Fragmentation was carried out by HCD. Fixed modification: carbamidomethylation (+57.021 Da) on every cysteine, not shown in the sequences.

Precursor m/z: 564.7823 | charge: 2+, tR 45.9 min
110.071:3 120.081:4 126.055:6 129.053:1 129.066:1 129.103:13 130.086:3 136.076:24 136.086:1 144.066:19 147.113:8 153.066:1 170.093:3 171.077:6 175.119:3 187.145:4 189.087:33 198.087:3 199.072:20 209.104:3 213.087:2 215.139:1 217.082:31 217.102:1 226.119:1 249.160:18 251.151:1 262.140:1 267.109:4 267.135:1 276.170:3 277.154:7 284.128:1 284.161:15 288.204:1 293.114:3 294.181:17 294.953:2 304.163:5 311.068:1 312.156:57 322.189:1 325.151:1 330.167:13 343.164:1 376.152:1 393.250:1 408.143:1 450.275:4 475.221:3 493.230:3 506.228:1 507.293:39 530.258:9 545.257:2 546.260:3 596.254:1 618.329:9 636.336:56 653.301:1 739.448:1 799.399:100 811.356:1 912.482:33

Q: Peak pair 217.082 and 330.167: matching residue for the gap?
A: The difference is 113.085, which corresponds to leucine or isoleucine (L/I), residue mass 113.084.

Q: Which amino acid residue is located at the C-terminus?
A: Lysine (K).

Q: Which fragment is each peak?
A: 147.11 -> y1, 294.18 -> y2, 393.25 -> y3, 450.28 -> y4, 507.29 -> y5, 636.34 -> y6, 799.40 -> y7, 912.48 -> y8, 217.08 -> b2, 330.17 -> b3, 493.23 -> b4, 129.10 -> y1-H2O, 130.09 -> y1-NH3, 276.17 -> y2-H2O, 277.15 -> y2-NH3, 618.33 -> y6-H2O, 199.07 -> b2-H2O, 312.16 -> b3-H2O, 475.22 -> b4-H2O, 189.09 -> a2, 187.15 -> internal-TL-CO, 215.14 -> internal-TL, 293.11 -> internal-YE, 343.16 -> internal-EGGV, 120.08 -> imm. F, 136.08 -> imm. Y

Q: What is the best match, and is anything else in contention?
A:
* DTLYEGGVFK - 0.99

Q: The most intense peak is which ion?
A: The ion at m/z 799.399 is y7, corresponding to the last 7 residues (YEGGVFK), charge 1+.

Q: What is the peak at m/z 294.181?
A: The ion observed at m/z 294.181 is y2. It represents the last 2 residues (FK), charge 1+.